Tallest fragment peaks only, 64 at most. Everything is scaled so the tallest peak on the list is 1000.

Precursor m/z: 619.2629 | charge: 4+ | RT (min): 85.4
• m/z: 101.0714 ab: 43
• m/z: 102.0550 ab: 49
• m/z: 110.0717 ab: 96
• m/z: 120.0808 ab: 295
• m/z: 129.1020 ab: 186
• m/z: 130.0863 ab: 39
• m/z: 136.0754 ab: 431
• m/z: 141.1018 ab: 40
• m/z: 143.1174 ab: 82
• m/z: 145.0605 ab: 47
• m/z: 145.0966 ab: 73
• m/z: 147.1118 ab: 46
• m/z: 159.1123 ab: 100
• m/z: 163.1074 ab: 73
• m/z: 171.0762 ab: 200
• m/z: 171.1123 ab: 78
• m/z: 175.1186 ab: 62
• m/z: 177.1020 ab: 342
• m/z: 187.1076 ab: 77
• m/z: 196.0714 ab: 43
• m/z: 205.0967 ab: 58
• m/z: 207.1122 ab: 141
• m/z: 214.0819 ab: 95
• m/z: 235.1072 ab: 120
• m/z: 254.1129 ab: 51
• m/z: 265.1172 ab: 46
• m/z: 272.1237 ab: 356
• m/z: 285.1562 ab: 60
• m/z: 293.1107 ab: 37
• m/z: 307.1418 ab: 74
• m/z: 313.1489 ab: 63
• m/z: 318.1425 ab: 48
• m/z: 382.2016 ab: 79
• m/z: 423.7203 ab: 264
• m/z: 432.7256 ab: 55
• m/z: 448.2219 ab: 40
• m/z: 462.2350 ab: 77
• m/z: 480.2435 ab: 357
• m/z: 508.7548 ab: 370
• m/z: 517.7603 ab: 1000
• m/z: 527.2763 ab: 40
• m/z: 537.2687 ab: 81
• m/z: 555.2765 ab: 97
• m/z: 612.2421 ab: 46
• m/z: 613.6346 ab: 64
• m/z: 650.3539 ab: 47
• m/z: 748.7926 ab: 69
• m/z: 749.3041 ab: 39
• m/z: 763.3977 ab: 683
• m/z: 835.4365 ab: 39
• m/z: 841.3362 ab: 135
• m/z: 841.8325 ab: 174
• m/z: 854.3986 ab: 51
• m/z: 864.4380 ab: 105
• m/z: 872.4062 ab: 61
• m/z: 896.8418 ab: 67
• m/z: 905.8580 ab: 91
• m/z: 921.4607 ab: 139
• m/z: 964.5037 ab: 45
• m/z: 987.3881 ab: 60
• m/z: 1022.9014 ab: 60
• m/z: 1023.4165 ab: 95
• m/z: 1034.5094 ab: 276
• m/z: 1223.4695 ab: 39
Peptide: GSSVVAYEGQSWHDYC(+57.02)FH(+57.02)C(+57.02)K
Assignment confidence: 15%
Other candidates: GSSVVAYEGQSWH(+57.02)DYC(+57.02)FHC(+57.02)K (prob. 15%); GSSVVAYEGQSWHD(+57.02)YC(+57.02)FHC(+57.02)K (prob. 5%)
Observed mass: 2473.022 Da
Interpreted peaks, taking the likeliest candidate: 101.0714: Imm-Q | 102.0550: Imm-E | 110.0717: Imm-H | 120.0808: Imm-F | 129.1020: y1-H2O | 130.0863: y1-NH3 | 136.0754: Imm-Y | 145.0605: b2 | 147.1118: y1 | 214.0819: b3-H2O | 307.1418: y2 | 313.1489: b4-H2O | 612.2421: y8²⁺ | 748.7926: y10²⁺ | 841.3362: y12²⁺ | 841.8325: y12²⁺+i | 896.8418: y13-H2O²⁺ | 905.8580: y13²⁺ | 987.3881: y14²⁺ | 1022.9014: y15²⁺ | 1223.4695: y8

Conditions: Source organism: Mus musculus. Digested with trypsin.